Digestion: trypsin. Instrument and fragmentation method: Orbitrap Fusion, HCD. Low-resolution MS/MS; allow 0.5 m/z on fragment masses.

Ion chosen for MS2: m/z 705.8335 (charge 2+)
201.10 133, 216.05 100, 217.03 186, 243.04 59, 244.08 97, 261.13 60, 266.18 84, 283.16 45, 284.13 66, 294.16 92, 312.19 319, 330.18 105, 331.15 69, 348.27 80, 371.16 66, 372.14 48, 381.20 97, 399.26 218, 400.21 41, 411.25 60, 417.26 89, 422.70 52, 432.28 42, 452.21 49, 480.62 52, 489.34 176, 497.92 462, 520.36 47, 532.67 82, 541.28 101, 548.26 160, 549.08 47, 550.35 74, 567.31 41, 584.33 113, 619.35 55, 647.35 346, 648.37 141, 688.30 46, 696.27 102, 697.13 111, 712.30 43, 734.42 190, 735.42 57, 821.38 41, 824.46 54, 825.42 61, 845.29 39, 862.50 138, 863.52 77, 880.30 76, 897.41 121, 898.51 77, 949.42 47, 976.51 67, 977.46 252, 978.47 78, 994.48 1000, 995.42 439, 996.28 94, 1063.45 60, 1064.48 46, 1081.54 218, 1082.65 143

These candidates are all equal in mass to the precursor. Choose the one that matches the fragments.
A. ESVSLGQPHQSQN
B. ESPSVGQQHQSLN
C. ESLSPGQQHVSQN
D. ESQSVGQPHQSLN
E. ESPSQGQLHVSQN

C
Matched ions (b and y): 6 for A, 2 for B, 14 for C, 4 for D and 9 for E.

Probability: 0.99
Peak labels:
* 261.13 = y2
* 348.27 = y3
* 584.33 = y5
* 712.30 = y6
* 897.41 = y8
* 994.48 = y9
* 497.92 = y9++
* 1081.54 = y10
* 541.28 = y10++
* 217.03 = b2
* 330.18 = b3
* 417.26 = b4
* 243.04 = y2-H2O
* 244.08 = y2-NH3
* 880.30 = y8-NH3
* 976.51 = y9-H2O
* 977.46 = y9-NH3
* 312.19 = b3-H2O
* 399.26 = b4-H2O
* 697.13 = precursor-H2O++
* 898.51 = y8 isotope
* 978.47 = y9-NH3 isotope
* 995.42 = y9 isotope
* 1082.65 = y10 isotope